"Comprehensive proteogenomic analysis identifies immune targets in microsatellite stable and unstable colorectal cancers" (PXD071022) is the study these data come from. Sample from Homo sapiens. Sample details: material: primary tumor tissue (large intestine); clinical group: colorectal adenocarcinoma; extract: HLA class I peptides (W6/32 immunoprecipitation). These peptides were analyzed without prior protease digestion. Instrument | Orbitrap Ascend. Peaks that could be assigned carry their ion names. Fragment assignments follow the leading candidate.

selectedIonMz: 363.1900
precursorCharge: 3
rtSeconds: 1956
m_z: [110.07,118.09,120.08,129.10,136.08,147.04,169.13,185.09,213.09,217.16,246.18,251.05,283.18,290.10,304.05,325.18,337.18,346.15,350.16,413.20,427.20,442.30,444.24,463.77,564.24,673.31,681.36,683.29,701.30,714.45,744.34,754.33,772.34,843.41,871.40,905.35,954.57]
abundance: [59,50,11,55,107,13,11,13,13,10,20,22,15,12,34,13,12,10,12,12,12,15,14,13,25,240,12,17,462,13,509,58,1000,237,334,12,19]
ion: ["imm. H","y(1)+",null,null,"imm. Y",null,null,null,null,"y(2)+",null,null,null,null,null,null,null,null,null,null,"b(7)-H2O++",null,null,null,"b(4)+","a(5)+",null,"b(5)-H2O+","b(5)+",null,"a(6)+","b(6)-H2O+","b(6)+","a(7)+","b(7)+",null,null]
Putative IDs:
* YERDHAVVV	99%
Mods: none
Molecular formula: C48H74N14O15
Precursor error: +2.2 ppm
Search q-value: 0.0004
Measured neutral mass: 1086.548 Da